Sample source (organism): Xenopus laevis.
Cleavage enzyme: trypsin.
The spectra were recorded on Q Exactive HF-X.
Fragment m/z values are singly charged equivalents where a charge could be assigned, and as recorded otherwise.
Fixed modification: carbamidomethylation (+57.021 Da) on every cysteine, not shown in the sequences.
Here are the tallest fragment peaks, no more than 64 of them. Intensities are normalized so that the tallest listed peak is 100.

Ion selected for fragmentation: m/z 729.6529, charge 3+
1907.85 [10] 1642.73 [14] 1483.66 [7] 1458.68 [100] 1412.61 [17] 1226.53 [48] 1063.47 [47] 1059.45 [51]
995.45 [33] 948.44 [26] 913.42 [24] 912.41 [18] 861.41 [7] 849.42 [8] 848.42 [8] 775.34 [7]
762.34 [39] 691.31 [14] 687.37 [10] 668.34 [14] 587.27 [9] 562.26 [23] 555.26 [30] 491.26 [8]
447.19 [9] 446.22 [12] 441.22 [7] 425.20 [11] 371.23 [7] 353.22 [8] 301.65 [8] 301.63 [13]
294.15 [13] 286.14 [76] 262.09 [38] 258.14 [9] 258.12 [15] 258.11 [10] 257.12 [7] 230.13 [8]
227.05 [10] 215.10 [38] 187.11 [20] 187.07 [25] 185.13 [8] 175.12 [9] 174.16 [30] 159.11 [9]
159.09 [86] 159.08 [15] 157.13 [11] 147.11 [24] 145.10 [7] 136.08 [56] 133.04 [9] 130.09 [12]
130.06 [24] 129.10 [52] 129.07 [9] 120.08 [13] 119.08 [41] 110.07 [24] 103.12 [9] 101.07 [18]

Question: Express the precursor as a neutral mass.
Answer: 2185.937 Da, the result of (m/z minus 1.00728) times 3.

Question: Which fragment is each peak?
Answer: y1 +K 147.11, y3 +YD 425.20, y4 +H 562.26, y5 +E 691.31, y6 +A 762.34, y7 +V 861.41, y8 +S 948.44, y9 +D 1063.47, y10 +Y 1226.53, y11 +W 1412.61, y12 +A 1483.66, b2 +TC 262.09, b7 775.34, y1-H2O 129.10, y1-NH3 130.09, y16-H2O 1907.85, int SVA 258.14, Imm-Q 101.07, Imm-H 110.07, Imm-C(cam) 133.04, Imm-Y 136.08, Imm-W 159.09

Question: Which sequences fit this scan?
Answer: TCQQSVAWYDSVAEHYDK
P(correct): 0.99

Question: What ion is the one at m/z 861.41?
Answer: That's y7 at m/z 861.41, in other words the last 7 residues (VAEHYDK), charge 1+.

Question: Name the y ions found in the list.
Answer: y1, y3, y4, y5, y6, y7, y8, y9, y10, y11 and y12.